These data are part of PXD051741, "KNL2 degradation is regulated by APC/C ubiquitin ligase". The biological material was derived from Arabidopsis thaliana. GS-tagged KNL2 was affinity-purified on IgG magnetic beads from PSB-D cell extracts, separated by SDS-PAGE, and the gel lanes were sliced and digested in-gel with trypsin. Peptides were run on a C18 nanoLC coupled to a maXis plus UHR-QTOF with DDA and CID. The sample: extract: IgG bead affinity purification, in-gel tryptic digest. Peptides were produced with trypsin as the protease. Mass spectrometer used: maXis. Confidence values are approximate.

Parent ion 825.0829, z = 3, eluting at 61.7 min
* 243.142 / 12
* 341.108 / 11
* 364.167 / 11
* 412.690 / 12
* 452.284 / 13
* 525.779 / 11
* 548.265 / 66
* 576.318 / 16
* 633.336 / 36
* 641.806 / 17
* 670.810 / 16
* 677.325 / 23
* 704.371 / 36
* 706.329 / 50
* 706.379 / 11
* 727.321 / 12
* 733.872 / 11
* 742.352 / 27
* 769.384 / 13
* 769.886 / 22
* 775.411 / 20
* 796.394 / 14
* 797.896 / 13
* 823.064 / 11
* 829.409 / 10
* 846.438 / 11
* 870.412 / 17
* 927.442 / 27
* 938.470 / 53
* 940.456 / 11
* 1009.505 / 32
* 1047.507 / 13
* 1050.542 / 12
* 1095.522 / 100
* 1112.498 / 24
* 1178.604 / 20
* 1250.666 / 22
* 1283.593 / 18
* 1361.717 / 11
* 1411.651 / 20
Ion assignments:
- y6, 742.352
- y7, 870.412
- y10, 1095.522
- y10^2+, 548.265
- b9, 927.442
- b12, 1250.666
- internal QPLL, 452.284
Proposed sequence: SLPGSELDQPLLQPGAQGSEFFR
How sure: 0.60
Lower-ranked matches: none of these [0.40]
Neutral mass: 2472.227 Da
Probably mixed in: SATAHEEAMLAIGALAYAAGPNFAK (3+, m/z 825.75): y5 576.318, y6 633.336, y7 704.371, y8 775.411, y9 938.470, y10 1009.505, b11 1112.498